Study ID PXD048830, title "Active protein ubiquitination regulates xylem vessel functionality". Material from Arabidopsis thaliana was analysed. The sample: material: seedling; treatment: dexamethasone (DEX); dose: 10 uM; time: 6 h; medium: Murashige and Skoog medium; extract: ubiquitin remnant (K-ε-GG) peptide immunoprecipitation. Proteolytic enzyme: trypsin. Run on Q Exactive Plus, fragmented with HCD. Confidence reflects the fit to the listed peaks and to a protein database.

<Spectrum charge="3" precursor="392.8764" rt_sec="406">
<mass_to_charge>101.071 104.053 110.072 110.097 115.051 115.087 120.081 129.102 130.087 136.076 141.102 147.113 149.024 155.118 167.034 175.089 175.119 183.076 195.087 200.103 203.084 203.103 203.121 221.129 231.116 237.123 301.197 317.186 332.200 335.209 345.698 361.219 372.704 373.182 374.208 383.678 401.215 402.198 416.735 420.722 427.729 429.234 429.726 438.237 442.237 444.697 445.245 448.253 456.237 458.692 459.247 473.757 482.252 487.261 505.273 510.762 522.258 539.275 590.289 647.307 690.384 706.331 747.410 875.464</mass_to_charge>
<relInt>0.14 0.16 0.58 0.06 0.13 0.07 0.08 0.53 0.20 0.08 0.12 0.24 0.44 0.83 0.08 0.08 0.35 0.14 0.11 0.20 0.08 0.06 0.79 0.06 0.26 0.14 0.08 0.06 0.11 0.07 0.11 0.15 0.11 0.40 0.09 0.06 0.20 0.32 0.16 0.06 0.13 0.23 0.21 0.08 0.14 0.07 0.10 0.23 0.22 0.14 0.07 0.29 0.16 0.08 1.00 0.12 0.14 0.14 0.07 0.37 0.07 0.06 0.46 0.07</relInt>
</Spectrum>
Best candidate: VMAQK[GG]GSSVR
Confidence: secure
Molecular formula: C47H85N17O16S
Bonds covered: 8 of 9
Precursor neutral mass: 1175.607 Da
Marked peaks: 175.119 -> y1, 361.219 -> y3, 448.253 -> y4, 505.273 -> y5, 747.410 -> y6, 374.208 -> y6++, 875.464 -> y7, 438.237 -> y7++, 473.757 -> y8++, 539.275 -> y9++, 231.116 -> b2, 487.261 -> y5-H2O, 429.234 -> y7-H2O++, 429.726 -> y7-NH3++, 203.121 -> a2, 101.071 -> imm(Q), 104.053 -> imm(M)